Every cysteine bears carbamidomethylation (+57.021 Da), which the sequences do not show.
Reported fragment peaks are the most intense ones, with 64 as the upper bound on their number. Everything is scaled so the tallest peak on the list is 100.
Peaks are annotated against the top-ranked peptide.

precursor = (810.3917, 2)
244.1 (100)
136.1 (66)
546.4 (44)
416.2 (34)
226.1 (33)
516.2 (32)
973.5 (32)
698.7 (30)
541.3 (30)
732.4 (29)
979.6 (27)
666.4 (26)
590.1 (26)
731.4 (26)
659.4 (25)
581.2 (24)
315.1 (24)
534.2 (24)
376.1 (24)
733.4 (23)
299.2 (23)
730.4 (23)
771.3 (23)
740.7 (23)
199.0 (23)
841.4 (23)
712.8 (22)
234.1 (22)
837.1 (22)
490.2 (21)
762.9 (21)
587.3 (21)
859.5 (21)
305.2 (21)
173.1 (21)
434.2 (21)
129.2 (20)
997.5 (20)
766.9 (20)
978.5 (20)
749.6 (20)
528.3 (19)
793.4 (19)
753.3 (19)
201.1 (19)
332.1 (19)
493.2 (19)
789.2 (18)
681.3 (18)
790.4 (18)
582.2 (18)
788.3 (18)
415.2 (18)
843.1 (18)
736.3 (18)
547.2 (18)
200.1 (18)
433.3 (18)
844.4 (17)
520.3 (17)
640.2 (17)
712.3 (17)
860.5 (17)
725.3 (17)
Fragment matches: {"234.1": "y2", "305.2": "y3", "415.2": "y4-H2O", "416.2": "y4-NH3", "433.3": "y4", "516.2": "b5-H2O", "528.3": "y5-H2O", "534.2": "b5", "546.4": "y5", "547.2": "y5+i", "659.4": "y6", "730.4": "y7", "766.9": "y14^2", "859.5": "y8", "973.5": "y9"}
Proposed peptide: SDTDDLNEALLQASK, probability 0.99
Mods: none
Chemical formula: C66H110N18O29
Monoisotopic mass: 1618.7686 Da
Matched intensity: 24%
Source protein: Ankyrin (Tery_0982, Q117G2)
Protein positions: 2-16
Neutral mass: 1618.769 Da
Residues the ladder does not order: D2-D5, S14-K15

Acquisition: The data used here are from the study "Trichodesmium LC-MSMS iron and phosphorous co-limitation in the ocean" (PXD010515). This sample is of Trichodesmium erythraeum IMS101 origin. Experimental condition: strain: IMS101. Peptides were produced with trypsin as the protease. Data acquired on Orbitrap Fusion. Low-resolution MS/MS; allow 0.5 m/z on fragment masses.